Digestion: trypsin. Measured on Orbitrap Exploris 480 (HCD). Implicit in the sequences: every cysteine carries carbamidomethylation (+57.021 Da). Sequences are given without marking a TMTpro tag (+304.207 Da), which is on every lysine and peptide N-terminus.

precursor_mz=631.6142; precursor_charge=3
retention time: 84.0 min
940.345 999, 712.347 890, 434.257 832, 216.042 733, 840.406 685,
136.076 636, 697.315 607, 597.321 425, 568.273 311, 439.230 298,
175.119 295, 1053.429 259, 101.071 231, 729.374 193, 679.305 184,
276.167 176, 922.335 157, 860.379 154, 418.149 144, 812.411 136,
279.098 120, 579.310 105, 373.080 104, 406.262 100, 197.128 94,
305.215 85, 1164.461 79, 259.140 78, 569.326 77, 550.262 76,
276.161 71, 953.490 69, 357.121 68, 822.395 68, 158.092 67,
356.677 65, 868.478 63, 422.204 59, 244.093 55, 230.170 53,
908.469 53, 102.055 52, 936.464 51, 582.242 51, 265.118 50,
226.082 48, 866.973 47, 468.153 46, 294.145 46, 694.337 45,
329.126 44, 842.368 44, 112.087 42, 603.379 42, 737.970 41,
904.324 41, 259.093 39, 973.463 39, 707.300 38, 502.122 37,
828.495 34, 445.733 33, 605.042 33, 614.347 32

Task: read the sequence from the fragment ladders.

The precursor, m/z 631.6142 with charge state 3+, has neutral mass 1891.821 Da.

y ladder, read from the C-terminal end, beginning with water plus a proton (19.018):
y1 175.119: +156.101 = R
y2 276.167: +101.048 = T
y3 439.230: +163.063 = Y
y4 568.273: +129.043 = E
y5 697.315: +129.042 = E
y6 940.345: +243.030 = Y(+79.97)
y7 1053.429: +113.084 = L/I
Last y -> MH+ (whole peptide): 839.40 = an open gap

b series, N-terminal residue first, counted from a proton (1.007):
b1 434.257: +433.250 = E with the terminal +304.21
b2 597.321: +163.064 = Y
b3 712.347: +115.026 = D
b4 840.406: +128.059 = Q
b5 953.490: +113.084 = L/I

The matched sequence, EYDQLY(+79.97)EEYTR, has a theoretical mass of 1891.820 Da. The ladders do not distinguish L from I.

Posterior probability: 99%
Fragment matches: 175.119 y1 +R | 276.167 y2 +T | 439.230 y3 +Y | 568.273 y4 +E | 697.315 y5 +E | 940.345 y6 +Y(+79.97) | 1053.429 y7 +L | 434.257 b1 +E | 597.321 b2 +Y | 712.347 b3 +D | 840.406 b4 +Q | 953.490 b5 +L | 158.092 y1-NH3 | 259.140 y2-NH3 | 422.204 y3-NH3 | 550.262 y4-H2O | 679.305 y5-H2O | 922.335 y6-H2O | 1164.461 y8-NH3 | 582.242 y8-H2O++ | 579.310 b2-H2O | 694.337 b3-H2O | 822.395 b4-H2O | 936.464 b5-NH3 | 406.262 a1 | 569.326 a2 | 812.411 a4 | 244.093 int. DQ | 259.093 int. EE | 265.118 int. YT | 279.098 int. YD | 329.126 int. LY(+79.97)-CO | 357.121 int. LY(+79.97) | 373.080 int. Y(+79.97)E | 502.122 int. Y(+79.97)EE | 101.071 imm Q | 102.055 imm E | 112.087 imm R-NH3 | 136.076 imm Y | 216.042 imm Y(ph) | 305.215 cleaved tag